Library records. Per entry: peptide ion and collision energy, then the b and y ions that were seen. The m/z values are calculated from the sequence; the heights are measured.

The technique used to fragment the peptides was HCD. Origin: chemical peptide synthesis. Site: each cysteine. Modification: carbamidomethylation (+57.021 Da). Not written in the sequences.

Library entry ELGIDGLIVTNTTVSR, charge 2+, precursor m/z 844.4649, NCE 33
BEGIN PEAKS
175.1190 -> I=19.54 "y1"
243.1339 -> I=14.73 "b2"
262.1510 -> I=6.84 "y2"
300.1554 -> I=23.05 "b3"
361.2194 -> I=3.71 "y3"
413.2395 -> I=3.33 "b4"
462.2671 -> I=5.71 "y4"
528.2664 -> I=2.42 "b5"
563.3148 -> I=5.72 "y5"
585.2878 -> I=9.48 "b6"
677.3577 -> I=13.71 "y6"
698.3719 -> I=8.00 "b7"
723.4016 -> I=7.40 "y14++"
778.4053 -> I=50.93 "y7"
811.4560 -> I=2.12 "b8"
877.4738 -> I=100.00 "y8"
990.5579 -> I=90.33 "y9"
1103.6418 -> I=13.88 "y10"
1160.6633 -> I=50.73 "y11"
1275.6903 -> I=74.12 "y12"
1388.7744 -> I=3.69 "y13"
1445.7958 -> I=17.07 "y14"
END PEAKS

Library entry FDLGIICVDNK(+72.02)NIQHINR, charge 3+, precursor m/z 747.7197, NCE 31
BEGIN PEAKS
175.1190 -> I=100.00 "y1"
263.1026 -> I=61.43 "b2"
289.1619 -> I=14.78 "y2"
376.1867 -> I=15.80 "b3"
402.2459 -> I=25.29 "y3"
433.2082 -> I=30.96 "b4"
539.3049 -> I=47.90 "y4"
546.2922 -> I=16.25 "b5"
547.8069 -> I=14.95 "y8++"
604.8284 -> I=46.36 "y9++"
659.3763 -> I=5.25 "b6"
662.3419 -> I=16.15 "y10++"
667.3634 -> I=37.18 "y5"
711.8760 -> I=3.02 "y11++"
780.4475 -> I=2.96 "y6"
819.4069 -> I=2.84 "b7"
894.4904 -> I=18.90 "y7"
933.4861 -> I=17.20 "y15++"
976.9986 -> I=2.40 "b16++"
1094.6066 -> I=8.05 "y8"
1208.6494 -> I=13.96 "y9"
1323.6764 -> I=7.51 "y10"
1347.6613 -> I=1.14 "b11"
1422.7448 -> I=7.12 "y11"
END PEAKS

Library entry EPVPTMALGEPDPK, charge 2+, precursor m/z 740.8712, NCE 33
BEGIN PEAKS
147.1128 -> I=22.95 "y1"
227.1026 -> I=4.50 "b2"
326.1711 -> I=3.85 "b3"
456.2453 -> I=47.56 "y4"
585.2878 -> I=37.65 "y5"
755.3934 -> I=100.00 "y7"
826.4305 -> I=73.49 "y8"
896.4546 -> I=6.16 "b9"
END PEAKS

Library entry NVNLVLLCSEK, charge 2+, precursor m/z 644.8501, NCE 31
BEGIN PEAKS
147.1128 -> I=45.19 "y1"
214.1186 -> I=100.00 "b2"
276.1554 -> I=15.71 "y2"
328.1616 -> I=88.18 "b3"
363.1874 -> I=12.82 "y3"
441.2456 -> I=46.36 "b4"
523.2181 -> I=38.33 "y4"
636.3021 -> I=27.64 "y5"
749.3862 -> I=50.15 "y6"
766.4822 -> I=1.10 "b7"
848.4546 -> I=15.94 "y7"
926.5128 -> I=5.62 "b8"
1013.5448 -> I=1.77 "b9"
1075.5817 -> I=34.01 "y9"
END PEAKS

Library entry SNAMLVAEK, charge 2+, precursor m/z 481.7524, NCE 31
BEGIN PEAKS
147.1128 -> I=46.44 "y1"
202.0822 -> I=100.00 "b2"
273.1194 -> I=40.80 "b3"
276.1554 -> I=24.38 "y2"
347.1925 -> I=56.74 "y3"
404.1598 -> I=3.40 "b4"
438.2364 -> I=6.06 "y8++"
446.2609 -> I=44.48 "y4"
559.3450 -> I=80.66 "y5"
616.3123 -> I=5.31 "b6"
687.3494 -> I=1.59 "b7"
690.3855 -> I=28.54 "y6"
761.4226 -> I=55.03 "y7"
816.3920 -> I=0.68 "b8"
875.4655 -> I=3.11 "y8"
END PEAKS

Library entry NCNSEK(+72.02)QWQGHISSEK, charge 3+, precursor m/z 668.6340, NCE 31
BEGIN PEAKS
147.1128 -> I=100.00 "y1"
275.0808 -> I=2.17 "b2"
276.1554 -> I=44.21 "y2"
282.1554 -> I=2.17 "y5++"
350.6848 -> I=15.41 "y6++"
363.1874 -> I=32.13 "y3"
379.1956 -> I=19.06 "y7++"
443.2249 -> I=14.84 "y8++"
450.2195 -> I=94.09 "y4"
536.2645 -> I=34.50 "y9++"
563.3035 -> I=60.30 "y5"
600.2938 -> I=17.91 "y10++"
652.7698 -> I=10.22 "b10++"
700.3519 -> I=51.76 "y11++"
757.3839 -> I=94.82 "y7"
764.8732 -> I=18.36 "y12++"
808.3892 -> I=32.30 "y13++"
865.4106 -> I=15.08 "y14++"
885.4424 -> I=41.41 "y8"
1071.5217 -> I=60.35 "y9"
1199.5803 -> I=50.44 "y10"
1399.6964 -> I=2.90 "y11"
END PEAKS

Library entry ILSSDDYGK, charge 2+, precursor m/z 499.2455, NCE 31
BEGIN PEAKS
147.1128 -> I=17.20 "y1"
204.1343 -> I=11.98 "y2"
227.1754 -> I=23.58 "b2"
314.2074 -> I=2.18 "b3"
367.1976 -> I=19.97 "y3"
386.1614 -> I=0.91 "y7++"
442.7034 -> I=0.45 "y8++"
482.2245 -> I=8.16 "y4"
516.2664 -> I=0.75 "b5"
597.2515 -> I=4.66 "y5"
684.2835 -> I=10.56 "y6"
771.3156 -> I=100.00 "y7"
884.3996 -> I=24.73 "y8"
END PEAKS

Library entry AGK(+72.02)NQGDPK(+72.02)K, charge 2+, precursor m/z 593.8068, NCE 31
BEGIN PEAKS
129.0659 -> I=5.45 "b2"
147.1128 -> I=25.93 "y1"
286.1454 -> I=3.88 "b5++"
329.1819 -> I=56.35 "b3"
347.2289 -> I=9.35 "y2"
372.6980 -> I=0.15 "y6++"
429.7194 -> I=0.73 "y7++"
443.2249 -> I=15.15 "b4"
444.2816 -> I=100.00 "y3"
529.7775 -> I=7.93 "y8++"
558.2882 -> I=4.04 "y9++"
559.3086 -> I=9.77 "y4"
571.2834 -> I=8.16 "b5"
616.3301 -> I=36.01 "y5"
628.3049 -> I=1.24 "b6"
743.3318 -> I=7.95 "b7"
744.3887 -> I=18.58 "y6"
840.3846 -> I=0.91 "b8"
858.4316 -> I=52.39 "y7"
1040.5007 -> I=3.61 "b9"
1058.5476 -> I=2.08 "y8"
1115.5691 -> I=1.44 "y9"
END PEAKS

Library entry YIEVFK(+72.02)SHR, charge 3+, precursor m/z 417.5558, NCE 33
BEGIN PEAKS
156.5926 -> I=1.07 "y2++"
175.1190 -> I=59.57 "y1"
277.1547 -> I=7.06 "b2"
300.1666 -> I=9.16 "y4++"
312.1779 -> I=18.97 "y2"
373.7008 -> I=24.21 "y5++"
399.2099 -> I=86.91 "y3"
406.1973 -> I=3.63 "b3"
423.2350 -> I=5.95 "y6++"
544.2984 -> I=1.51 "y8++"
599.3260 -> I=67.29 "y4"
746.3944 -> I=100.00 "y5"
845.4628 -> I=27.71 "y6"
974.5054 -> I=13.44 "y7"
END PEAKS

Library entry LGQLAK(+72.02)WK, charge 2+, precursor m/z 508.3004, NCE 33
BEGIN PEAKS
147.1128 -> I=20.57 "y1"
171.1128 -> I=27.49 "b2"
299.1714 -> I=56.10 "b3"
302.6763 -> I=3.48 "y4++"
333.1921 -> I=68.46 "y2"
412.2554 -> I=4.70 "b4"
423.2476 -> I=1.08 "y6++"
483.2926 -> I=0.99 "b5"
533.3082 -> I=53.86 "y3"
604.3453 -> I=100.00 "y4"
683.4086 -> I=1.13 "b6"
717.4294 -> I=85.16 "y5"
845.4880 -> I=15.76 "y6"
902.5094 -> I=92.53 "y7"
END PEAKS

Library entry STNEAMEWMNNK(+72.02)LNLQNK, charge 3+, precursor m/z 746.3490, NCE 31
BEGIN PEAKS
147.1128 -> I=34.42 "y1"
189.0870 -> I=28.81 "b2"
261.1557 -> I=50.73 "y2"
303.1299 -> I=6.73 "b3"
308.6743 -> I=0.36 "y5++"
389.2143 -> I=24.27 "y3"
432.1725 -> I=26.17 "b4"
465.2744 -> I=7.59 "y7++"
502.2984 -> I=34.62 "y4"
503.2096 -> I=22.62 "b5"
522.2958 -> I=1.86 "y8++"
579.3173 -> I=1.83 "y9++"
616.3413 -> I=91.11 "y5"
634.2501 -> I=12.76 "b6"
644.8375 -> I=1.24 "y10++"
729.4254 -> I=100.00 "y6"
737.8772 -> I=14.43 "y11++"
763.2927 -> I=20.74 "b7"
867.9188 -> I=1.38 "y13++"
929.5414 -> I=19.25 "y7"
949.3720 -> I=8.69 "b8"
988.9457 -> I=2.47 "b16++"
1043.5844 -> I=14.36 "y8"
1157.6273 -> I=21.28 "y9"
1288.6678 -> I=7.80 "y10"
1474.7471 -> I=1.70 "y11"
1508.6144 -> I=1.51 "b12"
1603.7897 -> I=0.51 "y12"
END PEAKS

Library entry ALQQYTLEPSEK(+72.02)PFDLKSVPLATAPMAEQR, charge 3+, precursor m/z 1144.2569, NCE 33
BEGIN PEAKS
175.1190 -> I=21.56 "y1"
185.1284 -> I=7.75 "b2"
303.1775 -> I=15.70 "y2"
544.2819 -> I=7.28 "y10++"
731.3505 -> I=23.61 "y6"
802.3876 -> I=12.30 "y7"
818.4407 -> I=11.55 "b7"
903.4353 -> I=19.82 "y8"
947.4833 -> I=11.21 "b8"
974.4724 -> I=18.84 "y9"
1184.6093 -> I=100.00 "y11"
1283.6776 -> I=14.59 "y12"
1564.7966 -> I=17.26 "b28++"
END PEAKS

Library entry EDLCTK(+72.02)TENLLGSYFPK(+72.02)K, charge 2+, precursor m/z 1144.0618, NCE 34
BEGIN PEAKS
147.1128 -> I=18.77 "y1"
245.0768 -> I=22.92 "b2"
347.2289 -> I=21.28 "y2"
358.1609 -> I=12.73 "b3"
444.2816 -> I=100.00 "y3"
591.3501 -> I=20.26 "y4"
898.4669 -> I=20.31 "y7"
1011.5510 -> I=10.65 "y8"
1367.7206 -> I=10.55 "y11"
1468.7682 -> I=12.60 "y12"
END PEAKS